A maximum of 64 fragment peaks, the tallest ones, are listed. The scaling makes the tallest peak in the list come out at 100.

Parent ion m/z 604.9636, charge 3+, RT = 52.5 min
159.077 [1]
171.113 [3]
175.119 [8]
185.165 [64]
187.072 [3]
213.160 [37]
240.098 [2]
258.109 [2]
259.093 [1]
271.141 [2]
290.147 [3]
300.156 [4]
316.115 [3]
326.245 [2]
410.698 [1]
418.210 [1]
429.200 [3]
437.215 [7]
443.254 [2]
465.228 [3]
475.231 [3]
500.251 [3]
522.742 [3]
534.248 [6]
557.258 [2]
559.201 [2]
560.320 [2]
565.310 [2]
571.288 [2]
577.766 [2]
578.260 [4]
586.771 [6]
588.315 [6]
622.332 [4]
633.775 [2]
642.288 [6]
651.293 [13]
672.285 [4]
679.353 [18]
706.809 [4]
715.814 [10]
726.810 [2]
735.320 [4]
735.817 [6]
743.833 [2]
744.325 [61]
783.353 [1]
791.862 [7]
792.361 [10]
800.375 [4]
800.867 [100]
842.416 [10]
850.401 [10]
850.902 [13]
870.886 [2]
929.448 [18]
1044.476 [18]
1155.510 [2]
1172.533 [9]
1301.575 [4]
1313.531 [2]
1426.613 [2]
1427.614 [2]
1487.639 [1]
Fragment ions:
ion	m/z
y1	175.12
y2	290.15
y3	437.22
y4	565.31
y5	622.33
y6	679.35
y7	842.42
y8	929.45
y8²⁺	465.23
y9	1044.48
y9²⁺	522.74
y10	1172.53
y10²⁺	586.77
y11	1301.58
y11²⁺	651.29
y12²⁺	715.81
y13	1487.64
y13²⁺	744.33
y14²⁺	800.87
y14³⁺	534.25
y15²⁺	850.40
b2	213.16
b3	326.25
y10-NH3	1155.51
y10-H2O²⁺	577.77
y10-NH3²⁺	578.26
y11-H2O²⁺	642.29
y12-H2O²⁺	706.81
y13-H2O²⁺	735.32
y13-NH3²⁺	735.82
y14-H2O²⁺	791.86
y14-NH3²⁺	792.36
a2	185.17
internal GQ(deam)-CO	159.08
internal LG	171.11
internal GQ(deam)	187.07
internal EQ-H2O	240.10
internal EQ	258.11
internal Q(deam)E	259.09
internal LGQ(deam)	300.16
internal GQ(deam)E	316.12
internal LGQ(deam)E	429.20
y15²⁺+i	850.90
Sequence: IVLGQ(deam)EQDSYGGKFDR 99%
Modifications: deamidation on Q5
Molecular formula: C79H121N21O28
Share of listed intensity explained: 91%
Bonds covered: 15 of 15
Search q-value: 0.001
Protein match: Serum amyloid P-component (APCS, P02743)
Precursor neutral mass: 1811.869 Da

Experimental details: The origin of the sample is Homo sapiens. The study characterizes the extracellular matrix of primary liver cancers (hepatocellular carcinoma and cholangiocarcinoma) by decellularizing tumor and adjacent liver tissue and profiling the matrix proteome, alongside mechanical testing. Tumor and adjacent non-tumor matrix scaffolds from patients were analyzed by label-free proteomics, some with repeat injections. The protease here was trypsin. Fragmentation was carried out by HCD, with Orbitrap Fusion Lumos as the instrument.